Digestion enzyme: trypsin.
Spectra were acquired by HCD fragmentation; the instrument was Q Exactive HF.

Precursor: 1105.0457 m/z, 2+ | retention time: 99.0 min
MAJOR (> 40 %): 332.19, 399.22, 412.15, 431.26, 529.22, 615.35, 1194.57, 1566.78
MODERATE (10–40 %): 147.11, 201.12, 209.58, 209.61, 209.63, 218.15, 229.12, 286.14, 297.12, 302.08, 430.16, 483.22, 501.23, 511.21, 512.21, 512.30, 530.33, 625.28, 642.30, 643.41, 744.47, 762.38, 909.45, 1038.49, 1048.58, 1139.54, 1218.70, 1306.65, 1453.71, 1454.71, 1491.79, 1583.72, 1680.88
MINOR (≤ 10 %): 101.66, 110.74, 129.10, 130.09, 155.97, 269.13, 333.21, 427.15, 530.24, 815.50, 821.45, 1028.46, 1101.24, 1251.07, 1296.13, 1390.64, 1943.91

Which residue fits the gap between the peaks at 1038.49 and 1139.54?
The residue matching the gap of 101.05 is threonine (T), residue mass 101.05.

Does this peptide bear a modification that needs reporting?
Yes, report oxidation on M14.

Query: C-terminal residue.
Lysine [K].

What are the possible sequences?
DLIGLNSDELTEFM(ox)PSVGQK, probability 90%

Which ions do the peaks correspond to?
y1 = 147.11, y3 = 332.19, y4 = 431.26, y6 = 615.35, y7 = 762.38, y8 = 909.45, y9 = 1038.49, y10 = 1139.54, y14 = 1583.72, b2 = 229.12, b4 = 399.22, b5 = 512.30, y1-18 = 129.10, y1-17 = 130.09, a2 = 201.12
Probable second peptide in the scan: ENADVIIM(ox)DDNFATIVNVAK, charge 2, m/z 1104.55; its peaks: y2 = 218.15, b4 = 430.16, b5 = 529.22, y5 = 530.33, b6 = 642.30, y6 = 643.41, y8 = 815.50, y14 = 1566.78